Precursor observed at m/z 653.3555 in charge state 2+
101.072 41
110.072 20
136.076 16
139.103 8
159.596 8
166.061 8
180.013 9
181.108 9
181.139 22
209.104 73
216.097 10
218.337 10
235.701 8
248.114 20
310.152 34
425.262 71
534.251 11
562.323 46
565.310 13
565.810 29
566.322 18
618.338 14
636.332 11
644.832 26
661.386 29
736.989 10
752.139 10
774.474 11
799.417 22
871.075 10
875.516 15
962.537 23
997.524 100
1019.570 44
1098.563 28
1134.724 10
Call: ASQGSTLVHPFR(+6.02)
Confidence: high, 99%
Modifications: a heavy SILAC label on R12
Elemental formula: C51[13C]6H90N18O17
Precursor error: +2.4 ppm
Matched intensity: 47%
Bonds covered: 8 of 11
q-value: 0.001
Protein match: Nucleolar protein 14 (NOP14, P78316)
Neutral mass: 1304.696 Da
Stretches of unproven order: A1-Q3, P10-F11
Assigned peaks:
y1 181.139
y3 425.262
y4 562.323
y5 661.386
y6 774.474
y7 875.516
y8 962.537
y9 1019.570
y10-18^2 565.310
y10-17^2 565.810
precursor-17^2 644.832
internal SQ 216.097
imm Q 101.072
imm H 110.072

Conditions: Organism of origin: Homo sapiens. Recorded for this sample: strain: SNU-1; material: cells; health: stomach cancer; fraction: fraction 7. For digestion, trypsin was used. Tandem mass spectra were obtained on Q Exactive by means of HCD fragmentation.